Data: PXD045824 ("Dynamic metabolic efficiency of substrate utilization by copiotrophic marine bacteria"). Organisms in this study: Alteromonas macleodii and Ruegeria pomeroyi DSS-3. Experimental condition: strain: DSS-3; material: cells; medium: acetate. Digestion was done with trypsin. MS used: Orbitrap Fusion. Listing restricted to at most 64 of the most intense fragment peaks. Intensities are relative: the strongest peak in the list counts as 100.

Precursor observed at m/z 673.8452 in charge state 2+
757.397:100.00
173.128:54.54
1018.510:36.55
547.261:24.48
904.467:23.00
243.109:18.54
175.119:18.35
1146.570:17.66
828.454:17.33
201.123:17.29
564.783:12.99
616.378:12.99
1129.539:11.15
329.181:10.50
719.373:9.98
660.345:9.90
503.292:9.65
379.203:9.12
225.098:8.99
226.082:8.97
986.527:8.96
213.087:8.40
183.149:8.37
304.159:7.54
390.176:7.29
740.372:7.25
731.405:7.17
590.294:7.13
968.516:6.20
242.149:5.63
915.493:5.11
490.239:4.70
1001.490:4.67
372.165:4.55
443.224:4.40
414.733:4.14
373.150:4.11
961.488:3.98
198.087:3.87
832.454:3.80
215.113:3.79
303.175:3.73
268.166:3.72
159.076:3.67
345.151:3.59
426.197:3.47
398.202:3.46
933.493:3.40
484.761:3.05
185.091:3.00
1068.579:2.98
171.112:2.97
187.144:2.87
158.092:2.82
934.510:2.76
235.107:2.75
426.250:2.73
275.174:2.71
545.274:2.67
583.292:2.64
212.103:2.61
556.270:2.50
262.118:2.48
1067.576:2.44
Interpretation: SIQNFPIGWER
P(correct): 99%
Monoisotopic mass: 1345.6779 Da; Share of listed intensity explained: 70%; Bond coverage: 9 of 10; Measured neutral mass: 1345.676 Da; Residues the ladder does not order: S1-I2
Peaks accounted for:
- 757.40: y6
- 173.13: a2
- 1018.51: y8
- 547.26: y4
- 904.47: y7
- 243.11: int QN
- 175.12: y1
- 1146.57: y9
- 201.12: b2
- 564.78: y9-H2O^2
- 1129.54: y9-NH3
- 329.18: b3
- 660.35: y5
- 379.20: y6^2
- 304.16: y2
- 390.18: int QNF
- 740.37: y6-NH3
- 590.29: b5
- 242.15: int IQ
- 490.24: y3
- 1001.49: y8-NH3
- 443.22: b4
- 373.15: int GWE
- 215.11: int QN-CO
- 268.17: int PIG
- 426.20: b4-NH3
- 171.11: int IG
- 158.09: y1-NH3
- 262.12: int NF
Further peaks fit a co-eluting peptide: KFVSAADITVGTPDISLAGR (3+, m/z 673.37): y3 303.18, y5 503.29, y6 616.38, b7 719.37, y7 731.41, y8 828.45, b8 832.45, y10 986.53